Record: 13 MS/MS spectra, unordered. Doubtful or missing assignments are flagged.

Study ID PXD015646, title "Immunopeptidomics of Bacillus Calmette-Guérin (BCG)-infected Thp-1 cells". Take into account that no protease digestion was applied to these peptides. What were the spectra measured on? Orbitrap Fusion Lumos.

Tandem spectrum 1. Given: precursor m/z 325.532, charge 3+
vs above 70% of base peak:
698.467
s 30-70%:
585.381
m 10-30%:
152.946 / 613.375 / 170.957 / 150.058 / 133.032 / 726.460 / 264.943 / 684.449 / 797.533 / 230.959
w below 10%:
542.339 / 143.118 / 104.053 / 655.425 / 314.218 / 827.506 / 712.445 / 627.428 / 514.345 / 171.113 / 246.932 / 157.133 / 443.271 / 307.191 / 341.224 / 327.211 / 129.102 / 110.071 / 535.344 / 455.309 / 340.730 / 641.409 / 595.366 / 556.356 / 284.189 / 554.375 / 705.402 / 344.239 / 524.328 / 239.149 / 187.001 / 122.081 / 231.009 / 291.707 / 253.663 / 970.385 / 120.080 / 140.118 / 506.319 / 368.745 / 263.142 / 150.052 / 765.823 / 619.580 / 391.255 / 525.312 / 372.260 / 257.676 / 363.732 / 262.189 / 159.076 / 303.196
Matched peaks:
- 171.113: b2
- 327.211: b3
- 455.309: b4
- 542.339: b5
- 613.375: b6
- 307.191: b6²⁺
- 726.460: b7
- 363.732: b7²⁺
- 443.271: y8-H2O²⁺
- 524.328: b5-H2O
- 525.312: b5-NH3
- 595.366: b6-H2O
- 143.118: a2
- 514.345: a5
- 585.381: a6
- 698.467: a7
- 104.053: immonium M
Peptide: AVRKSAIMV 90%

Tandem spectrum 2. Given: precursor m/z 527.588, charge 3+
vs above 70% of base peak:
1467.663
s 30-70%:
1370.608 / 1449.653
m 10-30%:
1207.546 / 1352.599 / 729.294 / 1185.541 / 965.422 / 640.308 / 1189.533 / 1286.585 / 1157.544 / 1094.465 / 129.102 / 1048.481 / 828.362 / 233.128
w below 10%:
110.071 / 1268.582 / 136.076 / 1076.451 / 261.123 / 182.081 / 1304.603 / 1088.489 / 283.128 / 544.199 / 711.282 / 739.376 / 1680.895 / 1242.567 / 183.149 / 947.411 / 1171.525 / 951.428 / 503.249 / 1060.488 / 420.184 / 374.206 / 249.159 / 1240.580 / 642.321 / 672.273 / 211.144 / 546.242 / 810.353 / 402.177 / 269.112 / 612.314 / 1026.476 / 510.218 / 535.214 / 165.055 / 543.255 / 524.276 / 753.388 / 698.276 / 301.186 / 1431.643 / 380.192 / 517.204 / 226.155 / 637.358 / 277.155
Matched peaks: -
Peptide: unknown

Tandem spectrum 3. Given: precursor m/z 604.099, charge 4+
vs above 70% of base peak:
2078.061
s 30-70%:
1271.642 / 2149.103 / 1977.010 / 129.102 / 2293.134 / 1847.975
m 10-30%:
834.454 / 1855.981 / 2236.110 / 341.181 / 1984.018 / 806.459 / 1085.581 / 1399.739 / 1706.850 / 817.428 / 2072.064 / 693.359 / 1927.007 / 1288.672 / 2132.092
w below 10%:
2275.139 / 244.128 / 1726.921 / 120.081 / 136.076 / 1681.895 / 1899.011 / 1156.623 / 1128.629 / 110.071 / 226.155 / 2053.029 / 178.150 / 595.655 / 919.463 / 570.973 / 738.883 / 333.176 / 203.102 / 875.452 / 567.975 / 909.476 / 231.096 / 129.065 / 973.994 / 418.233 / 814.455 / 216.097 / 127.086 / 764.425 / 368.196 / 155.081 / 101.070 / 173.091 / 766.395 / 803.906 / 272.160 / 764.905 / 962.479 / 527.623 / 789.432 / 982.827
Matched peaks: -
Peptide: no peptide assigned

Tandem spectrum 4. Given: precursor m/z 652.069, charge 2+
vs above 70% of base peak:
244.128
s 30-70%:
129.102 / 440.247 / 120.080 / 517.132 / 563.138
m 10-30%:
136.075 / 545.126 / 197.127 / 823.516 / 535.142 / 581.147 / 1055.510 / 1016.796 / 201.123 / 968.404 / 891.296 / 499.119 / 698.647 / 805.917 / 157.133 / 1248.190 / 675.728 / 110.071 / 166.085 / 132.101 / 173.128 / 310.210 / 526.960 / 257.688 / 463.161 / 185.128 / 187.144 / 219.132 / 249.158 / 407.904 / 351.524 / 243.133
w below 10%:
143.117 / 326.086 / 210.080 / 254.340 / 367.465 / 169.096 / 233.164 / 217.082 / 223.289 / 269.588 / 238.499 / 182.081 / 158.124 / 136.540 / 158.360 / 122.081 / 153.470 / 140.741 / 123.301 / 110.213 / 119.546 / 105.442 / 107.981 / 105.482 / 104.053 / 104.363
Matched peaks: -
Peptide: none found

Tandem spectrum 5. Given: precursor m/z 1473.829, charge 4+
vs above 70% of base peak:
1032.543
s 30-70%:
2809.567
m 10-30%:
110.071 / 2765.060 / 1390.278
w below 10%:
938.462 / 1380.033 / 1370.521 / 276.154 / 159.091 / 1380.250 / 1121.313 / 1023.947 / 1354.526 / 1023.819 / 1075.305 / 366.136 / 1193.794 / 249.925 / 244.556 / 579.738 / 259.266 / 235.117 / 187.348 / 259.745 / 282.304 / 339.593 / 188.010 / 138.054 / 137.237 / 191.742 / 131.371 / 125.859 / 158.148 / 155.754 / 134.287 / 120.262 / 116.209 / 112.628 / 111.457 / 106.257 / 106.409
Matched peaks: -
Peptide: unassigned

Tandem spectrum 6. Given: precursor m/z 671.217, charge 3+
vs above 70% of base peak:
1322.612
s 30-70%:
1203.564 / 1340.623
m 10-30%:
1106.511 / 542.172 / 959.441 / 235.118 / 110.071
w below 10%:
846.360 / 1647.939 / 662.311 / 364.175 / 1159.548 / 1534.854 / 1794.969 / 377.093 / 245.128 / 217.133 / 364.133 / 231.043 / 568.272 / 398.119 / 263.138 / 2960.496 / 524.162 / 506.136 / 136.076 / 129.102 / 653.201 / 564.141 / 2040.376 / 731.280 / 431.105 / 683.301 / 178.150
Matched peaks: -
Peptide: no reliable match

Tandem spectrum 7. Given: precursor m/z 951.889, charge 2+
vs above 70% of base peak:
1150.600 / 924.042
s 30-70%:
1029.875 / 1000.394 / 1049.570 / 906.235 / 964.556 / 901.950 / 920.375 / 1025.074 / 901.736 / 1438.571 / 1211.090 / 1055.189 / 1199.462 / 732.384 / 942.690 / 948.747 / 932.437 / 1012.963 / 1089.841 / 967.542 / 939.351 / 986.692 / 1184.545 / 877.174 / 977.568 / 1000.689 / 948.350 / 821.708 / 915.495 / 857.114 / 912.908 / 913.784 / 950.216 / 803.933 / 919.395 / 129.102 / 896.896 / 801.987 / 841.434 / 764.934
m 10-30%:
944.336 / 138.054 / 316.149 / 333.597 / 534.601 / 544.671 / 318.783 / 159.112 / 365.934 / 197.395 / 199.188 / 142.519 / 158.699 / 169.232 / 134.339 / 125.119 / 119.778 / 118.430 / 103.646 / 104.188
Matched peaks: -
Peptide: no peptide assigned

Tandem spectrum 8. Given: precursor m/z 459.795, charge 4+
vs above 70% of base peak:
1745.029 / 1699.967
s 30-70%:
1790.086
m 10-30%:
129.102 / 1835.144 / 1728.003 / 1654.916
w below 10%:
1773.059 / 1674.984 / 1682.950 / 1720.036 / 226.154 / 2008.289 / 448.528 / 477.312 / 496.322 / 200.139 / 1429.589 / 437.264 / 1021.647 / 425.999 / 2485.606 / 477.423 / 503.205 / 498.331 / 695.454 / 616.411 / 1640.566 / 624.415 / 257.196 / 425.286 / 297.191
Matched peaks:
- 616.411: y6
- 200.139: b2
- 297.191: b3
- 496.322: b5
- 624.415: b6
- 695.454: b7
- 129.102: y1-H2O
Peptide: KAPAKKAASKAPAKKAAAK 90%

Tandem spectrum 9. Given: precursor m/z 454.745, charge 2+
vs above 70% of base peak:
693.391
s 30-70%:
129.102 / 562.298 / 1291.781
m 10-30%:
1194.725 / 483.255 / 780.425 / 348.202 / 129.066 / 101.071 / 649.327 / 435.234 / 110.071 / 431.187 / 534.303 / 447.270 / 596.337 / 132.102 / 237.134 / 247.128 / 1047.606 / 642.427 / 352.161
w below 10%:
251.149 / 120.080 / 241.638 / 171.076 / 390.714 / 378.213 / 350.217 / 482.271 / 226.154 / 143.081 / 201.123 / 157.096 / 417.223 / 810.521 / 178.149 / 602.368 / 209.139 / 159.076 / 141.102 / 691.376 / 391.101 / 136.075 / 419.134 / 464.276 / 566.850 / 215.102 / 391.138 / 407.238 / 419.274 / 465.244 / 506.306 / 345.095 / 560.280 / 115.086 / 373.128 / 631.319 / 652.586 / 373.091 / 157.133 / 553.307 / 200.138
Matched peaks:
- 132.102: y1
- 247.128: y2
- 483.255: y4
- 596.337: y5
- 693.391: y6
- 780.425: y7
- 390.714: y7²⁺
- 129.066: b2
- 465.244: y4-H2O
- 417.223: y8-H2O²⁺
- 101.071: a2
- 348.202: internal PLH
- 350.217: internal LHV
- 352.161: internal HVD
- 435.234: internal SPLH
- 447.270: internal PLHV
- 562.298: internal PLHVD
- 110.071: immonium H
Peptide: GASPLHVDL 95%

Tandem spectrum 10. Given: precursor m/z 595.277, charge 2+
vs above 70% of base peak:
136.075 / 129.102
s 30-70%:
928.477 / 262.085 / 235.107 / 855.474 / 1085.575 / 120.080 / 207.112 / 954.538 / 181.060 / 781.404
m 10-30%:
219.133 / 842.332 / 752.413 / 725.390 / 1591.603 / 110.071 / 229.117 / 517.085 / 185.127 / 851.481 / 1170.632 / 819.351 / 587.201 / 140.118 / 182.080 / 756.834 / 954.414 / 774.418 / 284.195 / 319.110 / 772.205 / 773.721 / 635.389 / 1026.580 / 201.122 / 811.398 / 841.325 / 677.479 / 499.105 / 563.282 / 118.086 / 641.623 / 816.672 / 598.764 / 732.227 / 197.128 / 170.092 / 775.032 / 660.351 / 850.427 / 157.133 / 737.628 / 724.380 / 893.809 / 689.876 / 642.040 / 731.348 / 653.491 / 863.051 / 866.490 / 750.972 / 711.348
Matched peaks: -
Peptide: unassigned

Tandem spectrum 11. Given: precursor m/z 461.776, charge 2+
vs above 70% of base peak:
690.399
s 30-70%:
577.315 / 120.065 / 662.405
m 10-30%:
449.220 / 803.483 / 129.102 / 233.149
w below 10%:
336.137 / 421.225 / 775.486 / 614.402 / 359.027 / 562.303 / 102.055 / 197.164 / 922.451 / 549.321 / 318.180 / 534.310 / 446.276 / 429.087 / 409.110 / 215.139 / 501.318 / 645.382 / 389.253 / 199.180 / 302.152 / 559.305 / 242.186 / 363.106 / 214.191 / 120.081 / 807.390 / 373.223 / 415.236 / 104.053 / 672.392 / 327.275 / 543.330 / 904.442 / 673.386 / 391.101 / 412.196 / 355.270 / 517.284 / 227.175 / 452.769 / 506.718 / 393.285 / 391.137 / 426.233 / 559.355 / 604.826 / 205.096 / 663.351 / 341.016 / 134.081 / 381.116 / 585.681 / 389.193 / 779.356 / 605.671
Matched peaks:
- 120.065: y1
- 233.149: y2
- 242.186: b2
- 389.253: b3
- 446.276: b4
- 577.315: b5
- 690.399: b6
- 803.483: b7
- 102.055: y1-H2O
- 215.139: y2-H2O
- 663.351: y6-H2O
- 559.305: b5-H2O
- 672.392: b6-H2O
- 214.191: a2
- 549.321: a5
- 662.405: a6
- 775.486: a7
- 452.769: precursor-H2O²⁺
- 199.180: internal II-CO
- 205.096: internal FG
- 227.175: internal II
- 302.152: internal GMI
- 318.180: internal LFG
- 336.137: internal FGM
- 415.236: internal GMII
- 449.220: internal LFGM
- 104.053: immonium M
- 120.081: immonium F
Peptide: KLFGMIIT 95%

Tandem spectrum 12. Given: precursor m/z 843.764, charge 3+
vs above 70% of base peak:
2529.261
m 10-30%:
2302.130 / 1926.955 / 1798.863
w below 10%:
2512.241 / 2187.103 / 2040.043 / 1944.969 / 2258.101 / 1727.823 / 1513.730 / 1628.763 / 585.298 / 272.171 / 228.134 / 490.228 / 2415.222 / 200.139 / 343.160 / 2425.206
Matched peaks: -
Peptide: unknown

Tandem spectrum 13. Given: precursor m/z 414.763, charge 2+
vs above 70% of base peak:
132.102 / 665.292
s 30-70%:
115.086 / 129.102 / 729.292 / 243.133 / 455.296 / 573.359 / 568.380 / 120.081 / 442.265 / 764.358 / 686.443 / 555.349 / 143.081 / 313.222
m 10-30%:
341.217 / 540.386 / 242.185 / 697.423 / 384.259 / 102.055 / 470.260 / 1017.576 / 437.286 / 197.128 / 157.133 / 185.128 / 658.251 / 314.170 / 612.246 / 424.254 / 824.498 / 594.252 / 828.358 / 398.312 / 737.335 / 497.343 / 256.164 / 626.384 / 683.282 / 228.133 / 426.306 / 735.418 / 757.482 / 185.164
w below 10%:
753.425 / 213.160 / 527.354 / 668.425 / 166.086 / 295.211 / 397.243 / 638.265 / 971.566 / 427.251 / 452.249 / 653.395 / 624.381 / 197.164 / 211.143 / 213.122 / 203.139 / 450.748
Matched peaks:
- 132.102: y1
- 573.359: y5
- 686.443: y6
- 757.482: y7
- 143.081: b2
- 256.164: b3
- 384.259: b4
- 455.296: b5
- 568.380: b6
- 697.423: b7
- 243.133: y2-H2O
- 427.251: y4-H2O
- 555.349: y5-H2O
- 437.286: b5-H2O
- 115.086: a2
- 540.386: a6
- 313.222: internal AIK
- 314.170: internal ALE
- 426.306: internal IKAL
- 442.265: internal KALE
- 102.055: immonium E
Peptide: AAIKALEL 98%